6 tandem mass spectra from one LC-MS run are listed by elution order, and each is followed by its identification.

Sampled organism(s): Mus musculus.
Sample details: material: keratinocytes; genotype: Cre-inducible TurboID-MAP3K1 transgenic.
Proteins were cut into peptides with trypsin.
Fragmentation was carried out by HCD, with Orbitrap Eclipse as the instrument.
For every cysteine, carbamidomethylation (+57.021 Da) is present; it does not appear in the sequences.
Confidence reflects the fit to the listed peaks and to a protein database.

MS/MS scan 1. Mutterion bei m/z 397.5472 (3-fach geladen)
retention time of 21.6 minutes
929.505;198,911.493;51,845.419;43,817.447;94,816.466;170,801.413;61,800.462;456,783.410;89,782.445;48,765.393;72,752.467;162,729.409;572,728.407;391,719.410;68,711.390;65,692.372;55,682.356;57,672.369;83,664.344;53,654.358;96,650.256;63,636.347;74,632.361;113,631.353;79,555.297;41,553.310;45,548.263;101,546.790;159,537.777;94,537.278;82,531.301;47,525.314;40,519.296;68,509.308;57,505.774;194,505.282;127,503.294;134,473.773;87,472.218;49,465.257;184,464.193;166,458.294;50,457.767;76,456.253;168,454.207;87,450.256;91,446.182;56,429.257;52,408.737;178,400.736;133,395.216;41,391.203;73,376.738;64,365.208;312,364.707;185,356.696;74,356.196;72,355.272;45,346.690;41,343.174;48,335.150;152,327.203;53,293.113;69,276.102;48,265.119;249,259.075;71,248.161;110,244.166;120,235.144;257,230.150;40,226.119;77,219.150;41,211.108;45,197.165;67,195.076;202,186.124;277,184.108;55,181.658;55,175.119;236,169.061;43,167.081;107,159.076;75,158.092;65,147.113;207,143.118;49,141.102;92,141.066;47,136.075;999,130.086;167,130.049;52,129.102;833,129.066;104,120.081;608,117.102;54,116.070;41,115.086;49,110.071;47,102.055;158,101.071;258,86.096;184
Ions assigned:
| m/z | ion |
|---|---|
| 86.096 | imm L/I |
| 101.071 | imm Q |
| 129.102 | y(1)-H2O |
| 130.086 | y(1)-NH3 |
| 147.113 | y(1) |
| 211.108 | b(2)-NH3 |
| 244.166 | y(2) |
| 327.203 | y(3)-CH4SO |
| 376.738 | y(7)-CH4SO 2+ |
| 391.203 | y(3) |
| 408.737 | y(7) 2+ |
| 454.207 | b(4)-H2O |
| 472.218 | b(4) |
| 519.296 | y(4) |
| 537.278 | y(9)-H2O 2+ |
| 537.777 | y(9)-NH3 2+ |
| 719.410 | y(6) |
| 752.467 | y(7)-CH4SO |
| 783.410 | b(7)-NH3 |
| 816.466 | y(7) |
Putative IDs: {"VQM[Oxidation]PSLKM[Oxidation]PK": 0.90}
Explained intensity: 23% | Protein match: AHNAK nucleoprotein 2 (Ahnak2, A0A7N9VR94)

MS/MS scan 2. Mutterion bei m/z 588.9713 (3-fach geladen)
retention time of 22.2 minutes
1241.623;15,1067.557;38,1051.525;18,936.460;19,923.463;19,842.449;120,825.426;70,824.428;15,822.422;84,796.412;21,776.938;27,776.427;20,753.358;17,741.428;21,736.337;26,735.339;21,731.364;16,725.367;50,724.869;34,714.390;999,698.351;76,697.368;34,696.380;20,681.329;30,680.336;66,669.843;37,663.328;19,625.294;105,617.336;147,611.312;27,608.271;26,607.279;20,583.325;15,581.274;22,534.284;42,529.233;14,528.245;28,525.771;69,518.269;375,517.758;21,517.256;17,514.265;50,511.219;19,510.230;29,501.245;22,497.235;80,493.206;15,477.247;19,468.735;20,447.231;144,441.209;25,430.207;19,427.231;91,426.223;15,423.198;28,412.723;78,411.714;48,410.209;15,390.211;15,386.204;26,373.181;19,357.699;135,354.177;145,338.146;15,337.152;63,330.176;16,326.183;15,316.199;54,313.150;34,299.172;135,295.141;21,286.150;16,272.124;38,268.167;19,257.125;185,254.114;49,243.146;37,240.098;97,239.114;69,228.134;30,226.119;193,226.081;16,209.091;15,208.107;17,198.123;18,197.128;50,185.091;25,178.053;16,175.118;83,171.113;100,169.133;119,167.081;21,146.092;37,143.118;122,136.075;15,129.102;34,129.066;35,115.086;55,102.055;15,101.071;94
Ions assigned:
| m/z | ion |
|---|---|
| 101.071 | imm Q |
| 129.066 | internal AG |
| 143.118 | a(2) |
| 167.081 | internal PS-H2O |
| 169.133 | internal PV-CO |
| 171.113 | b(2) |
| 175.118 | y(1) |
| 185.091 | internal PS |
| 197.128 | internal PV |
| 198.123 | internal QP-CO |
| 226.119 | internal QP |
| 228.134 | internal VQ |
| 254.114 | internal PSS-H2O |
| 257.125 | internal QQ |
| 268.167 | internal PVA |
| 272.124 | internal PSS |
| 286.150 | y(2)-NH3 |
| 295.141 | internal QPS-H2O |
| 299.172 | b(3) |
| 313.150 | internal QPS |
| 354.177 | internal QQP |
| 357.699 | y(7) 2+ |
| 373.181 | y(3)-NH3 |
| 390.211 | y(3) |
| 410.209 | b(4)-NH3 |
| 412.723 | y(8)-H2O 2+ |
| 427.231 | b(4) |
| 430.207 | y(4)-NH3 |
| 441.209 | internal QQPS |
| 447.231 | y(4) |
| 477.247 | y(9)-NH3 2+ |
| 497.235 | internal PSSPQ |
| 501.245 | y(5)-NH3 |
| 518.269 | y(5) |
| 525.771 | y(10)-NH3 2+ |
| 534.284 | y(10) 2+ |
| 583.325 | a(6) |
| 611.312 | b(6) |
| 617.336 | y(6) |
| 625.294 | internal PSSPQQ |
| 669.843 | y(13) 2+ |
| 680.336 | b(7)-H2O |
| 696.380 | y(7)-H2O |
| 697.368 | y(7)-NH3 |
| 698.351 | b(7) |
| 714.390 | y(7) |
| 724.869 | y(14)-H2O 2+ |
| 725.367 | y(14)-H2O 2+ 13C |
| 825.426 | y(8)-NH3 |
| 842.449 | y(8) |
| 923.463 | b(9) |
| 1051.525 | b(10) |
| 1067.557 | y(10) |
| 1241.623 | y(12) |
Putative IDs: {"AVQQPSSPQQPVAGSQR": 0.99}
Explained intensity: 78% | Protein match: Mitogen-activated protein kinase kinase kinase 1 (Map3k1, P53349)

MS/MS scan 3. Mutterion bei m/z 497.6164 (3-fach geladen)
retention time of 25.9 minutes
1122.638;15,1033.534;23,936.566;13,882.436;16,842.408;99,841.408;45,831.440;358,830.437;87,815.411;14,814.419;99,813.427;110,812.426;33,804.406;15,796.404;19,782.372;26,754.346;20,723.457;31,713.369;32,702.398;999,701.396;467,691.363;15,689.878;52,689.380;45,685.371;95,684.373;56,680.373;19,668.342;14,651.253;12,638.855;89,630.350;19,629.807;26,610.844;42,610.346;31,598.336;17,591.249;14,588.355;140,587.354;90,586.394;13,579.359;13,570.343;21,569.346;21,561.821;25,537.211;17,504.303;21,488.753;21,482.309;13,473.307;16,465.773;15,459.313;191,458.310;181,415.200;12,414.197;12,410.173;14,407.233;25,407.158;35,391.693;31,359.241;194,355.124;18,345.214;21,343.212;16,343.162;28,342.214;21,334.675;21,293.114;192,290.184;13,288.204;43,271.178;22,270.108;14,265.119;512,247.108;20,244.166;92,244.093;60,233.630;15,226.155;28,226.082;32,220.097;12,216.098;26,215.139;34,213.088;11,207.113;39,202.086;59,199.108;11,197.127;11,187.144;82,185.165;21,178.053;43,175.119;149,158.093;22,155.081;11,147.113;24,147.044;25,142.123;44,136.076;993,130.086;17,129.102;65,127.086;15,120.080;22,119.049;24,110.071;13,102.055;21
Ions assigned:
| m/z | ion |
|---|---|
| 110.071 | imm H |
| 129.102 | y(1)-H2O |
| 130.086 | y(1)-NH3 |
| 147.113 | y(1) |
| 187.144 | a(2) |
| 197.127 | b(2)-H2O |
| 215.139 | b(2) |
| 226.155 | y(2)-H2O |
| 244.166 | y(2) |
| 345.214 | y(3) |
| 407.233 | y(11) 3+ |
| 473.307 | y(4) |
| 504.303 | y(9) 2+ |
| 561.821 | y(10) 2+ |
| 586.394 | y(5) |
| 610.346 | y(11) 2+ |
| 610.844 | y(11) 2+ 13C |
| 630.350 | y(12)-NH3 2+ |
| 638.855 | y(12) 2+ |
| 680.373 | y(13)-H2O 2+ |
| 689.380 | y(13) 2+ |
| 689.878 | y(13) 2+ 13C |
| 723.457 | y(6) |
| 936.566 | y(8) |
| 1122.638 | y(10) |
Putative IDs: {"ITGPDANVHLKTPK": 0.90}
Explained intensity: 12% | Protein match: AHNAK nucleoprotein (Ahnak, E9Q616)
Probable co-eluting peptide: YENEVALR (2+), giving y(1) 175.119, y(2) 288.204, b(2) 293.114, y(3) 359.241, b(3) 407.158, y(4) 458.310, y(5) 587.354, y(6) 701.396, y(7) 830.437

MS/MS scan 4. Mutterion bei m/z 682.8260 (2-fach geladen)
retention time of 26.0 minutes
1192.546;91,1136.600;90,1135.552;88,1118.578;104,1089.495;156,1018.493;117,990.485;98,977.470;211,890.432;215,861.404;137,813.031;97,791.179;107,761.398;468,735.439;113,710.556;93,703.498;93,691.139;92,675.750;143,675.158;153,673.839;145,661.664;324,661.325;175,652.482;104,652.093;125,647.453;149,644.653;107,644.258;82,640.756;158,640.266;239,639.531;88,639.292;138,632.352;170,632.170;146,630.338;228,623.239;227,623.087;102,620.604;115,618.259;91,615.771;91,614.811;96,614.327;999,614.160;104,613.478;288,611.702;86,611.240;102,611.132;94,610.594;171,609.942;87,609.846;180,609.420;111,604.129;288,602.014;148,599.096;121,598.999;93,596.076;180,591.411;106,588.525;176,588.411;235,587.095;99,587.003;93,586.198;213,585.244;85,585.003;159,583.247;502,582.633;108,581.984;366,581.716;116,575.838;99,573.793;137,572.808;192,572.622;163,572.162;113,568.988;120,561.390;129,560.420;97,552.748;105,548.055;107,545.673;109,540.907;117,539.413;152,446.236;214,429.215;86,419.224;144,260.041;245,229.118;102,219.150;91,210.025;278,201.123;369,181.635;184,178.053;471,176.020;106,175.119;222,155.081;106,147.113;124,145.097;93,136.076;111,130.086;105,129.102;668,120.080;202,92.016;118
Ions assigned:
| m/z | ion |
|---|---|
| 120.080 | imm F |
| 145.097 | a(2) |
| 155.081 | b(2)-H2O |
| 175.119 | y(1) |
| 429.215 | y(4)-NH3 |
| 446.236 | y(4) |
| 614.327 | y(6) |
| 761.398 | y(7) |
| 890.432 | y(8) |
| 977.470 | y(9) |
| 1135.552 | y(11) |
| 1192.546 | y(12) |
Putative IDs: {"ATGGTSEFPAPSSR": 0.99}
Explained intensity: 18% | Protein match: Microtubule-associated serine/threonine-protein kinase 4 (Mast4, Q811L6)

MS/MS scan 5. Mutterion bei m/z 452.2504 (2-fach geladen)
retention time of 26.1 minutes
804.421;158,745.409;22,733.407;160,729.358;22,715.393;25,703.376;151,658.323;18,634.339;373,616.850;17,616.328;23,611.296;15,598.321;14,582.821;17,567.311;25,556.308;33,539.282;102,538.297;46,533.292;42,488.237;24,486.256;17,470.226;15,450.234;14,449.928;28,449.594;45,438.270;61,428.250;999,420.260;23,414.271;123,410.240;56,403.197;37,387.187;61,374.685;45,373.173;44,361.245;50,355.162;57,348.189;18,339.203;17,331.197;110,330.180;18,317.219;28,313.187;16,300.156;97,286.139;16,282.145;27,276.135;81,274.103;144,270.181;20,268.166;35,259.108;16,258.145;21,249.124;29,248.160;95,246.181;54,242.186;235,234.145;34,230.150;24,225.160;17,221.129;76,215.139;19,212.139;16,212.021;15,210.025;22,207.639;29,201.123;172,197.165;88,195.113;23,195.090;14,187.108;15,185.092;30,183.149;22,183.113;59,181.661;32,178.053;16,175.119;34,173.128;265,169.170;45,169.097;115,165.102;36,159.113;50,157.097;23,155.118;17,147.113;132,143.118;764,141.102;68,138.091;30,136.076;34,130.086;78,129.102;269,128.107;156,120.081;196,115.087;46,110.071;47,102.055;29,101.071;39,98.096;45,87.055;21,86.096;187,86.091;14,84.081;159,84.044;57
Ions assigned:
| m/z | ion |
|---|---|
| 84.044 | imm Q-NH3 |
| 84.081 | imm K-NH3 |
| 101.071 | imm Q |
| 120.081 | imm F |
| 129.102 | y(1)-H2O |
| 130.086 | y(1)-NH3 |
| 147.113 | y(1) |
| 173.128 | a(2) |
| 183.113 | b(2)-H2O |
| 201.123 | b(2) |
| 234.145 | y(2) |
| 282.145 | internal PPS |
| 313.187 | y(3)-H2O |
| 330.180 | b(3)-H2O |
| 331.197 | y(3) |
| 348.189 | b(3) |
| 410.240 | y(4)-H2O |
| 428.250 | y(4) |
| 538.297 | y(5)-H2O |
| 539.282 | y(5)-NH3 |
| 556.308 | y(5) |
| 703.376 | y(6) |
| 804.421 | y(7) |
Putative IDs: {"VTFQPPSK": 0.99}
Explained intensity: 41% | Protein match: Shootin-1 (Shtn1, Q8K2Q9)

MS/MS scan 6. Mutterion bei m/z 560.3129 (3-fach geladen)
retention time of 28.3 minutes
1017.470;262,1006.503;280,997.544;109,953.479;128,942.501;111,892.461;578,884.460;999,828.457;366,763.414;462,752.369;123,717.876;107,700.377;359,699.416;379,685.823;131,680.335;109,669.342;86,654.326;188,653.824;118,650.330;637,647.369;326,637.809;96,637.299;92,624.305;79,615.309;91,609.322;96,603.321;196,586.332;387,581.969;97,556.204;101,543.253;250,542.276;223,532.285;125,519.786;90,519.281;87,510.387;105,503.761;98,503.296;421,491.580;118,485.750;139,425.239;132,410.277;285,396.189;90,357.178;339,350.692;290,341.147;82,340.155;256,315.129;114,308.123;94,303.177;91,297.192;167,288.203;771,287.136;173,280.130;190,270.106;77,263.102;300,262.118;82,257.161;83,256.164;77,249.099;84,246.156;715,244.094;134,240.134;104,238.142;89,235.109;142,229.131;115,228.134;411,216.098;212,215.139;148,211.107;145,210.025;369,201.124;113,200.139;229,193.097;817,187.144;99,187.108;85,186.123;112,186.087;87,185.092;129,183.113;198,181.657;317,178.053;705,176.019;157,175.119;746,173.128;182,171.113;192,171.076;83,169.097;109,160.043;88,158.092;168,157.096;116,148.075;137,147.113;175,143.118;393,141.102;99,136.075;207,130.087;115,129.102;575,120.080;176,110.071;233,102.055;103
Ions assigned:
| m/z | ion |
|---|---|
| 143.118 | a(2) |
| 158.092 | y(1)-NH3 |
| 171.113 | b(2) |
| 175.119 | y(1) |
| 240.134 | b(3)-H2O |
| 303.177 | y(2) |
| 350.692 | y(6) 2+ |
| 532.285 | y(4) |
| 603.321 | y(5) |
| 647.369 | y(12) 2+ |
| 700.377 | y(6) |
| 884.460 | y(8) |
| 997.544 | y(9) |
Putative IDs: {"GLSQPAKLPSPAQTQR": 0.99}
Explained intensity: 19% | Protein match: MICAL-like protein 2 (Micall2, Q3TN34)